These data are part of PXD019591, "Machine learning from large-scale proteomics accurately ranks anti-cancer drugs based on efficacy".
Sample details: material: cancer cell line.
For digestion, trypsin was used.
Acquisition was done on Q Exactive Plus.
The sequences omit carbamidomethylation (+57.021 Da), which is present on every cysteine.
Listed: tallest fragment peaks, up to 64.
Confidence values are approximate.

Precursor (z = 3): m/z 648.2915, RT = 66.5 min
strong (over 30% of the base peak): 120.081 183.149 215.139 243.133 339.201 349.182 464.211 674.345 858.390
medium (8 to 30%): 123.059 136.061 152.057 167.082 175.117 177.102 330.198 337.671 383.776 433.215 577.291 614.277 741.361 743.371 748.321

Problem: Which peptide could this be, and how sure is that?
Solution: LEFPLQQMDS[Phospho]PLDSSR
P(correct): 99%
Alternatives: none in contention

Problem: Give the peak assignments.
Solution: 120.08: imm(F), 175.12: y1, 215.14: a2, 243.13: b2, 337.67: y6²⁺, 339.20: internal PLQ, 349.18: y3, 464.21: y4, 577.29: y5, 674.35: y6, 743.37: y7-H3PO4, 858.39: y8-H3PO4

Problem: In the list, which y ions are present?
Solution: y1, y3, y4, y5 and y6.

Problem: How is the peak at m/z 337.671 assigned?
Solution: Identity of m/z 337.671: y6²⁺ - the last 6 residues (PLDSSR), charge 2+.

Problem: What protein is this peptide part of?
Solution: Translation initiation factor eIF2B subunit epsilon (EIF2B5, Q13144), residues 601 to 616.

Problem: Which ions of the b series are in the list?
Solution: b2.